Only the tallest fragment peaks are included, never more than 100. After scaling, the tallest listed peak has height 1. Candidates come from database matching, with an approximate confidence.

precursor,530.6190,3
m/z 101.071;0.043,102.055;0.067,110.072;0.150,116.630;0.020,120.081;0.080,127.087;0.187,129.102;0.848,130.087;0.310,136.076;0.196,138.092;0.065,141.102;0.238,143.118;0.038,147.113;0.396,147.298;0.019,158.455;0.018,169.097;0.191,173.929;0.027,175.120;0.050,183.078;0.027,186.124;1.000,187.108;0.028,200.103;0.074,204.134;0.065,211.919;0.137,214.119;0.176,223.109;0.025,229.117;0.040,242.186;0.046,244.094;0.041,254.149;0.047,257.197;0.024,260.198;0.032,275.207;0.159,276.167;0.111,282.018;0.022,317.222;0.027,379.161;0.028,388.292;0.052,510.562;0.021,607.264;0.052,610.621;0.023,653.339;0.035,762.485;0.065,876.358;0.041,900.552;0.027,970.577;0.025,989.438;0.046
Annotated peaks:
147.113: y1+
275.207: y2+
388.292: y3+
762.485: y6+
970.577: y8+
653.339: y11++
214.119: b2+
129.102: y1-H2O+
130.087: y1-NH3+
257.197: y2-H2O+
186.124: a2+
242.186: internal IK
244.094: internal ADG
110.072: H immonium
120.081: F immonium
136.076: Y immonium
Top hit: NVADGYAHNFLIKK (very strong, 99%)
Monoisotopic mass: 1588.8362 Da
Precursor error: -0.6 ppm
Cleavages seen: 7 of 13
Protein's organism: Bacillus subtilis
Precursor neutral mass: 1588.835 Da
Order not shown by the fragments: N1-V2, D4-Y6, A7-H8, N9-L11

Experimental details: Sample source (organism): Bacillus subtilis subsp. subtilis str. 168. Recorded for this sample: strain: 168. Peptides were produced with trypsin as the protease. Mass spectrometer: Q Exactive.